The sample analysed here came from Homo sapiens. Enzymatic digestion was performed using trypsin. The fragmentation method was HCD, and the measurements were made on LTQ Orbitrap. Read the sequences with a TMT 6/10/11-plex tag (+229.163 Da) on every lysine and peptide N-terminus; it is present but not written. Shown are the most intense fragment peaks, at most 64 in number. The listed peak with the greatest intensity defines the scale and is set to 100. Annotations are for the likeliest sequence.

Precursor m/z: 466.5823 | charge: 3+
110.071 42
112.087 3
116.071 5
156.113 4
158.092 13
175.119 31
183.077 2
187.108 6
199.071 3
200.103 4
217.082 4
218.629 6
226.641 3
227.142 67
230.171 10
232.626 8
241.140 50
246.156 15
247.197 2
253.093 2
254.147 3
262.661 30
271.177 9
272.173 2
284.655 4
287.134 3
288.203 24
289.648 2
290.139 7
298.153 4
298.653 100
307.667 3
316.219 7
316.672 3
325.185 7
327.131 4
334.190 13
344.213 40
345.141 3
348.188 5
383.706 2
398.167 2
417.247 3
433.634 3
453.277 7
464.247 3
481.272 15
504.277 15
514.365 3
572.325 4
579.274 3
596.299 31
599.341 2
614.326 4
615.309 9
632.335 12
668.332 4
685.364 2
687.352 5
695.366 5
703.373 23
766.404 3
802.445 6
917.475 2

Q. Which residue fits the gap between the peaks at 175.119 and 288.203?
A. The match is leucine or isoleucine (L/I): gap 113.084, residue mass 113.084.

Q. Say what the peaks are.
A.
175.119  y1 +R
288.203  y2 +I
417.247  y3 +E
504.277  y4 +S
632.335  y5 +Q
316.672  y5++
703.373  y6 +A
802.445  y7 +V
917.475  y8 +D
344.213  b1 +N
481.272  b2 +H
241.140  b2++
596.299  b3 +D
298.653  b3++
695.366  b4 +V
348.188  b4++
766.404  b5 +A
383.706  b5++
158.092  y1-NH3
271.177  y2-NH3
614.326  y5-H2O
615.309  y5-NH3
307.667  y5-H2O++
685.364  y6-H2O
464.247  b2-NH3
232.626  b2-NH3++
579.274  b3-NH3
289.648  b3-H2O++
290.139  b3-NH3++
316.219  a1
453.277  a2
199.071  internal-SE-H2O
200.103  internal-AQ
217.082  internal-SE
253.093  internal-HD
287.134  internal-AQS
327.131  internal-QSE-H2O
345.141  internal-QSE
110.071  immonium H
112.087  immonium R-NH3
230.171  tag ion

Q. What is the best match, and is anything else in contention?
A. NHDVAQSEIR
Est. probability: 99%

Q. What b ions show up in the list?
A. b1, b2, b3, b4 and b5.

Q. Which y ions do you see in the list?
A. y1, y2, y3, y4, y5, y6, y7 and y8.